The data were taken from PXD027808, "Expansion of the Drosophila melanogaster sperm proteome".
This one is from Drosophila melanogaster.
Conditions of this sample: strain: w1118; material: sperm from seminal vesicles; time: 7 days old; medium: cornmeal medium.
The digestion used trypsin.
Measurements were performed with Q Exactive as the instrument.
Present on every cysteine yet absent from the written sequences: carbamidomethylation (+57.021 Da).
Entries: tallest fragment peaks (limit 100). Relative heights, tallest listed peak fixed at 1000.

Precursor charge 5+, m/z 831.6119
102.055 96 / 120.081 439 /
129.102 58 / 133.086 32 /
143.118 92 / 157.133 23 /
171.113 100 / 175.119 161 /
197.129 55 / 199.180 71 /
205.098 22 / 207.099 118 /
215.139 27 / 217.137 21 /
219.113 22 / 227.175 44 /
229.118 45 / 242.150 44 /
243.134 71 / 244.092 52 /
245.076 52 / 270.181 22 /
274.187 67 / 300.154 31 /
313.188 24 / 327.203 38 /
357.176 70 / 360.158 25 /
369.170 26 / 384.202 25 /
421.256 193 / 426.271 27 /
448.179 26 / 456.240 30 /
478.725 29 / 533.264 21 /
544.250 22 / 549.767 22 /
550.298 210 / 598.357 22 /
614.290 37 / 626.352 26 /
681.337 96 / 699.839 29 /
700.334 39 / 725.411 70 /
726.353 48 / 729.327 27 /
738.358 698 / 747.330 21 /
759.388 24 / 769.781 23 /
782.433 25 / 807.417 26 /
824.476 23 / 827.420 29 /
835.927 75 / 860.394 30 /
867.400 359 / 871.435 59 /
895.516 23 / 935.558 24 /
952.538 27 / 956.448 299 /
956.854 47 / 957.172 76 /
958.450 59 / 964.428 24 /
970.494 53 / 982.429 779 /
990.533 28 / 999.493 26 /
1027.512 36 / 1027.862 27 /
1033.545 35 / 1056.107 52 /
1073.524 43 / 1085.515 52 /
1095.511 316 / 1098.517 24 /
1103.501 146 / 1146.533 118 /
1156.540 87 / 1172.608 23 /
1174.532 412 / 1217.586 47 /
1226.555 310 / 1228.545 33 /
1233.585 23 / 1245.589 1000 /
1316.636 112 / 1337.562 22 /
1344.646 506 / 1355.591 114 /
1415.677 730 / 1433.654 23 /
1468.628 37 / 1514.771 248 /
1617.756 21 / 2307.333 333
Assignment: VFHNIDTEFAAVAVVGVGLEGIGFNELEMLDEGMEFVR, firm
Mods: none; Monoisotopic mass: 4153.0177 Da; Precursor mass error: +1.3 ppm; Matched intensity: 75%; Bonds covered: 21 of 37; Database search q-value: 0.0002; Protein match: Cytosol aminopeptidase (S-Lap7, Q500X4); Residues: 90-127; Residues whose order the peaks leave open: V1-H3, N4-D6, T7-E8, V17-L27
Peak identities:
m/z 175.119: y1+
m/z 274.187: y2+
m/z 421.256: y3+
m/z 550.298: y4+
m/z 681.337: y5+
m/z 738.358: y6+
m/z 867.400: y7+
m/z 982.429: y8+
m/z 1095.511: y9+
m/z 1226.555: y10+
m/z 1355.591: y11+
m/z 384.202: b3+
m/z 726.353: b6+
m/z 956.448: b8+
m/z 478.725: b8++
m/z 1103.501: b9+
m/z 1245.589: b11+
m/z 1344.646: b12+
m/z 1415.677: b13+
m/z 1514.771: b14+
m/z 807.417: b15++
m/z 835.927: b16++
m/z 533.264: y4-NH3+
m/z 964.428: y8-H2O+
m/z 1233.585: y22-H2O++
m/z 1085.515: b9-H2O+
m/z 1156.540: b10-H2O+
m/z 1228.545: b11-NH3+
m/z 614.290: b11-H2O++
m/z 699.839: b13-NH3++
m/z 1217.586: a11+
m/z 143.118: internal AV-CO
m/z 171.113: internal AV
m/z 205.098: internal GF
m/z 215.139: internal LE-CO
m/z 219.113: internal FA
m/z 229.118: internal ID
m/z 242.150: internal AAV
m/z 243.134: internal LE
m/z 244.092: internal NE
m/z 245.076: internal DE
m/z 270.181: internal VAV
m/z 300.154: internal GLE
m/z 313.188: internal AAVA
m/z 327.203: internal AVVG
m/z 357.176: internal NEL
m/z 360.158: internal MLD
m/z 448.179: internal GFNE
m/z 102.055: immonium E
m/z 120.081: immonium F